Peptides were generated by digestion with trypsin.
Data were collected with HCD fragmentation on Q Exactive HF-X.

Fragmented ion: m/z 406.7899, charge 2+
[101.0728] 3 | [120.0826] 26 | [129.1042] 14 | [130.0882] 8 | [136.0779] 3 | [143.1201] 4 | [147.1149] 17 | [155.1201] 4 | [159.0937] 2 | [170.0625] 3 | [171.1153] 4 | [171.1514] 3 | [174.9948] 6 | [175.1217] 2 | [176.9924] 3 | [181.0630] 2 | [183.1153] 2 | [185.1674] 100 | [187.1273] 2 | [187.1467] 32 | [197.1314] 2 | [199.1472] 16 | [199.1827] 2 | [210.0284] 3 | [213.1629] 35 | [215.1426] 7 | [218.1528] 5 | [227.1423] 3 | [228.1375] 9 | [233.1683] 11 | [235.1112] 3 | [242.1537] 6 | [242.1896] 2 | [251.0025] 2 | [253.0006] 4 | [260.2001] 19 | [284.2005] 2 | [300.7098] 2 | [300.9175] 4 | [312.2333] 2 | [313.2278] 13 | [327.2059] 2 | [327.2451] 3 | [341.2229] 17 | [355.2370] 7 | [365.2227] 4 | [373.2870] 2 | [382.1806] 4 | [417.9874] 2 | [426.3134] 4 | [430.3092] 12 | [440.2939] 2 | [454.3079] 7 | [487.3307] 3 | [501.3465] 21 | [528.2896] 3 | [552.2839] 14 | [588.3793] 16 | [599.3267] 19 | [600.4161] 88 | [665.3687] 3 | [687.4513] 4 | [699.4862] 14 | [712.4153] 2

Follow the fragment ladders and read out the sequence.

The precursor m/z of 406.7899 at charge 2+ translates to a neutral mass of 811.565 Da.

y ladder, read from the C-terminal end, beginning with water plus a proton (19.018):
y1 147.1149: +128.0971 = K
y2 260.2001: +113.0852 = L/I
y3 373.2870: +113.0869 = L/I
y4 430.3092: +57.0222 = G
y5 501.3465: +71.0373 = A
y6 600.4161: +99.0696 = V
y7 699.4862: +99.0701 = V
Remaining mass between the last y ion and MH+: 113.09 = L/I

From a start of one proton (1.007), the b ions read from the N-terminal end:
b2 213.1629: +212.1556 = a gap consistent with L/I + V
b3 312.2333: +99.0704 = V
b? 440.2939: +128.0606 = a gap consistent with Q, or A + G
Last b -> MH+ - H2O (whole peptide): 354.27 = an unread stretch

Assigned peptide LVVAGLIK, theoretical mass 811.553 Da. These steps cannot tell L from I.

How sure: secure
Annotated peaks: y1-18 at 129.1042; y1-17 at 130.0882; internal-VA-28 at 143.1201; y1 at 147.1149; internal-VA at 171.1153; internal-VV-28 at 171.1514; a2 at 185.1674; internal-VV at 199.1472; b2 at 213.1629; internal-VAG at 228.1375; internal-AGL at 242.1537; y2-18 at 242.1896; y2 at 260.2001; internal-GLI at 284.2005; y6^2 at 300.7098; b3 at 312.2333; internal-VVAG at 327.2059; internal-VAGL at 341.2229; internal-AGLI at 355.2370; y3 at 373.2870; y4 at 430.3092; b5 at 440.2939; y5 at 501.3465; y6 at 600.4161; y7 at 699.4862